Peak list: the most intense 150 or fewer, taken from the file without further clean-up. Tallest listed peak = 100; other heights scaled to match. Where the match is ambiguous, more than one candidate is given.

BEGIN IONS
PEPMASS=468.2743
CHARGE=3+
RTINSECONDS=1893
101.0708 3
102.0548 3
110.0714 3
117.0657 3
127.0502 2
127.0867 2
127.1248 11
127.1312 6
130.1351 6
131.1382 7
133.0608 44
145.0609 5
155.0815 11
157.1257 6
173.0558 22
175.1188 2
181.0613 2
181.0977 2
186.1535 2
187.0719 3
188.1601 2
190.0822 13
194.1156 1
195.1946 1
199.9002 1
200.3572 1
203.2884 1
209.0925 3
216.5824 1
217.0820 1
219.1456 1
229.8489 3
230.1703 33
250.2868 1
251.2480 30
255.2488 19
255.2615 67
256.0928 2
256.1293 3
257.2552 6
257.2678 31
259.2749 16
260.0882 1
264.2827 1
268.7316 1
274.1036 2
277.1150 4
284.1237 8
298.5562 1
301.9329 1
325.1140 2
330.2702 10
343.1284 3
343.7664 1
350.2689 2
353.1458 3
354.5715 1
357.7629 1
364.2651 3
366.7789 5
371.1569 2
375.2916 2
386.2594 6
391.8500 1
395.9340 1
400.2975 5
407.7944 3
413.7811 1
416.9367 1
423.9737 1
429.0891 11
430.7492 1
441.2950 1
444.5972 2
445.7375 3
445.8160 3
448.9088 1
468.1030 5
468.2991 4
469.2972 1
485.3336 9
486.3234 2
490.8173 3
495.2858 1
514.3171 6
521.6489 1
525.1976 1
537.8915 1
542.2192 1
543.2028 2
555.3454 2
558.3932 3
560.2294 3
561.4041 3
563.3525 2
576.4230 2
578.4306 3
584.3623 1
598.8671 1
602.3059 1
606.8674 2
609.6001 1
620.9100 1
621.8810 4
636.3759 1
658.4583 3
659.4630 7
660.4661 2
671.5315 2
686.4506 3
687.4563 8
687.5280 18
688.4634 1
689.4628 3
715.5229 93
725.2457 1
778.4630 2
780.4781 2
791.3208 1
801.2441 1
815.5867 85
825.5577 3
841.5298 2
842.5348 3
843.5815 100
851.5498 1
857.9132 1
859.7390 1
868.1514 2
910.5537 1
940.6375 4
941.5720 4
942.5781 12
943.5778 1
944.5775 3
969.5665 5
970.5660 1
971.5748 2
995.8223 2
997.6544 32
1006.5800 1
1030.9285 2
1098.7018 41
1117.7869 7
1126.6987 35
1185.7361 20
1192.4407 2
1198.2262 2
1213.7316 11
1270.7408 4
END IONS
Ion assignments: {"133.0608": "y1 +N", "190.0822": "y2 +G", "277.1150": "y3 +S", "560.2294": "y6 +PGE", "715.5229": "b2 +K[+229.1629]K[+229.1629]", "843.5815": "b3 +Q", "940.6375": "b4 +P", "997.6544": "b5 +G", "1126.6987": "b6 +E", "1213.7316": "b7 +S", "1270.7408": "b8 +G", "173.0558": "y2-NH3", "260.0882": "y3-NH3", "542.2192": "y6-H2O", "543.2028": "y6-NH3", "413.7811": "b3-NH3^2", "490.8173": "b5-NH3^2", "555.3454": "b6-NH3^2", "330.2702": "a1", "687.5280": "a2", "815.5867": "a3", "1098.7018": "a6", "1185.7361": "a7", "117.0657": "internal SG-CO", "127.0502": "internal SG-H2O", "127.0867": "internal PG-CO", "145.0609": "internal SG", "155.0815": "internal PG", "187.0719": "internal GE", "217.0820": "internal ES", "256.0928": "internal GES-H2O", "274.1036": "internal GES", "284.1237": "internal PGE", "371.1569": "internal PGES", "486.3234": "internal K[+229.1629]Q", "101.0708": "Q immonium", "102.0548": "E immonium", "230.1703": "tag ion", "127.1248": "reporter", "127.1312": "reporter", "130.1351": "reporter", "131.1382": "reporter"}
Leading candidate: K[+229.1629]K[+229.1629]QPGESGN
P(correct): 85%
Not ruled out: something else (confidence 15%)
PTMs: a TMT 6/10/11-plex tag on K1 and a TMT 6/10/11-plex tag on K2
Monoisotopic mass: 1401.7982 Da
Mass error: +2.1 ppm
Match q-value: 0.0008
Species: Cyprinodon variegatus
Measured neutral mass: 1401.801 Da
Stretches of unproven order: none

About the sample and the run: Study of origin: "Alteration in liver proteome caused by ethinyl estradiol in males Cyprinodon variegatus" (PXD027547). Biological source: Cyprinodon variegatus. Liver proteins extracted in urea/thiourea/CHAPS by sonication, acetone precipitated, trypsin digested, TMT10-plex labelled, pooled, high-pH reversed-phase fractionated into 8 fractions; nanoLC (EASY-nLC) ESI-MS/MS on LTQ Orbitrap Elite. Recorded for this sample: run type: fraction series; material: liver; sex: male; TMT mix: 5 ethinyl estradiol 100 ng/L pools and 5 solvent control (DMSO) pools; time: 7 days exposure. The sample was digested using trypsin. Which instrument? LTQ Orbitrap Elite.